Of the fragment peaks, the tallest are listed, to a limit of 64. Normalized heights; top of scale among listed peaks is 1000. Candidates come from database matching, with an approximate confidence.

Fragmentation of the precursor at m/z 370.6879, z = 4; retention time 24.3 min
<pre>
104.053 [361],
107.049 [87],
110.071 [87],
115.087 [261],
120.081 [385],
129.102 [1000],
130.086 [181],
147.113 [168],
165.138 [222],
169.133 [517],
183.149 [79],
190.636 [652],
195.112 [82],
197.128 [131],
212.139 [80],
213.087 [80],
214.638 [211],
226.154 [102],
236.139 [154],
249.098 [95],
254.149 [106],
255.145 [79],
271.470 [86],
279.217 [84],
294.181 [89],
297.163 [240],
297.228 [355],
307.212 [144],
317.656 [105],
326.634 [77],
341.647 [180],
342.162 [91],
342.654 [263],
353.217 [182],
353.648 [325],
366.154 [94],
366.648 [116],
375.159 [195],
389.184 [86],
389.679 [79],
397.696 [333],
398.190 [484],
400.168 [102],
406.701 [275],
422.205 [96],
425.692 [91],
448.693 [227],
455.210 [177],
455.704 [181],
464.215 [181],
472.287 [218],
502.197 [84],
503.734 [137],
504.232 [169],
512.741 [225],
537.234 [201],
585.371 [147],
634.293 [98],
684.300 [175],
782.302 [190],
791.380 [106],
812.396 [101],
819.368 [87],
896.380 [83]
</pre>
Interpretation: MKPVPDLVPGNFK with a calcium ion in place of two protons (+37.947 Da); the site is not settled, fairly confident, 90%
Source protein: Fibrinogen alpha chain (FGA, P02671) | Taxon: Homo sapiens | Neutral mass: 1478.722 Da
Ion assignments: [(104.053, "immonium M"), (120.081, "immonium F"), (129.102, "y1-H2O"), (130.086, "y1-NH3"), (147.113, "y1"), (254.149, "int. VPG"), (294.181, "y2"), (353.648, "b6^2"), (455.210, "y8-H2O^2"), (455.704, "y8-NH3^2"), (464.215, "y8^2"), (503.734, "y9-H2O^2"), (504.232, "y9-NH3^2"), (512.741, "y9^2"), (791.380, "a7"), (819.368, "b7")]

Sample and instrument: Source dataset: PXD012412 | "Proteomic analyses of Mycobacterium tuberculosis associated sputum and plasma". The study covers Mycobacterium tuberculosis and Homo sapiens. Conditions of this sample: material: blood plasma; extract: FASP tryptic digest. For digestion, trypsin was used. Recorded with HCD fragmentation (instrument: Q Exactive).